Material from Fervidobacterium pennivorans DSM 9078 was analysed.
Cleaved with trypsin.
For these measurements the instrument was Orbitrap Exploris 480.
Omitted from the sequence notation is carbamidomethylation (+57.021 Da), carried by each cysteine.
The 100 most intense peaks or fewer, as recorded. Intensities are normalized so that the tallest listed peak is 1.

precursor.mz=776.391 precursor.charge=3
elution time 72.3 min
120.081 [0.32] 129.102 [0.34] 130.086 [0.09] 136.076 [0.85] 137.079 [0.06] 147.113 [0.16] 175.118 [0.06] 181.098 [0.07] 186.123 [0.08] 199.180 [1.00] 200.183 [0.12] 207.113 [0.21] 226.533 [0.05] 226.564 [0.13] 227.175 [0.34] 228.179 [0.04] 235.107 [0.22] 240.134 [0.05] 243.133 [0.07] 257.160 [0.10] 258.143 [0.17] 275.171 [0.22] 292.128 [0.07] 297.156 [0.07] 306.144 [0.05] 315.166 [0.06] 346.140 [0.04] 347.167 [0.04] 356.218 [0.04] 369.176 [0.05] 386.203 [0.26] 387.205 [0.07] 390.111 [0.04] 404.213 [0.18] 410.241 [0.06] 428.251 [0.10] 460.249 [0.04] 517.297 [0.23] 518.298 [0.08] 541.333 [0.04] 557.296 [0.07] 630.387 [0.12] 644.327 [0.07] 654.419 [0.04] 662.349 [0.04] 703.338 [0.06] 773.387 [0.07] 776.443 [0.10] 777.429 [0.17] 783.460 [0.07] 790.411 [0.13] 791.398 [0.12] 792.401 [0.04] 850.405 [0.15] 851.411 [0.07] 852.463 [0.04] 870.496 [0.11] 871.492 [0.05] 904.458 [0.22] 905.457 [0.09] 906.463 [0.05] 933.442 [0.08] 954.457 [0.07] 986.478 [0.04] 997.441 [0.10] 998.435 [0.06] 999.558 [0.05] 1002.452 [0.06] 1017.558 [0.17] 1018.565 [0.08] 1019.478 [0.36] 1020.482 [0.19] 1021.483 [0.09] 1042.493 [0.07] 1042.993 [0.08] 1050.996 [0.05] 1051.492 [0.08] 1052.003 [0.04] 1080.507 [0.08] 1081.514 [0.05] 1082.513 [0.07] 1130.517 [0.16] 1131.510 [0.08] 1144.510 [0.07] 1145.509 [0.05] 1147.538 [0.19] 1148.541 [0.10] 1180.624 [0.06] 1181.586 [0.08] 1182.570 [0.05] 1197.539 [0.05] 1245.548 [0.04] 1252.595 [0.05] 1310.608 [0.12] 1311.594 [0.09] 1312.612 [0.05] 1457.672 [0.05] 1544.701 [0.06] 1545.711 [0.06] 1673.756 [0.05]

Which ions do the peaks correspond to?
{"120.08": "F immonium", "129.10": "y1-H2O", "130.09": "y1-NH3", "136.08": "Y immonium", "137.08": "Y immonium isotope", "147.11": "y1", "186.12": "int. GK", "199.18": "a2", "200.18": "a2 isotope", "227.18": "b2", "228.18": "b2 isotope", "243.13": "int. IE", "257.16": "y2-H2O", "258.14": "y2-NH3", "275.17": "y2", "292.13": "int. YQ", "297.16": "int. EGK-H2O", "315.17": "int. EGK", "356.22": "b3", "386.20": "y3-H2O", "387.21": "int. CLL", "404.21": "y3", "428.25": "int. IEGK", "517.30": "y4", "518.30": "y4 isotope", "541.33": "b5", "630.39": "y5", "654.42": "b6", "773.39": "y6-NH3", "783.46": "b7", "790.41": "y6", "870.50": "b8", "871.49": "b8 isotope", "904.46": "y7", "905.46": "y7 isotope", "906.46": "y7 2nd isotope", "986.48": "y16++", "999.56": "b9-H2O", "1002.45": "y8-NH3", "1017.56": "b9", "1018.57": "b9 isotope", "1019.48": "y8", "1020.48": "y8 isotope", "1021.48": "y8 2nd isotope", "1042.49": "y17-NH3++", "1042.99": "y17-NH3++ isotope", "1051.00": "y17++", "1051.49": "y17++ isotope", "1052.00": "y17++ 2nd isotope", "1082.51": "b18-NH3++", "1130.52": "y9-NH3", "1147.54": "y9", "1148.54": "y9 isotope", "1180.62": "b10", "1310.61": "y10", "1457.67": "y11", "1544.70": "y12", "1545.71": "y12 isotope", "1673.76": "y13"}

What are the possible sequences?
IIEGKLESFYQDNCLLEQK - high
Probably co-isolated: AYATFM[Oxidation]FNELGDR, 2+, precursor 775.85. Ions: y1 175.12, b2 235.11, b3 306.14, y3 347.17, y4 460.25, y6 703.34, y7 850.41, y8 997.44, y9 1144.51, y10 1245.55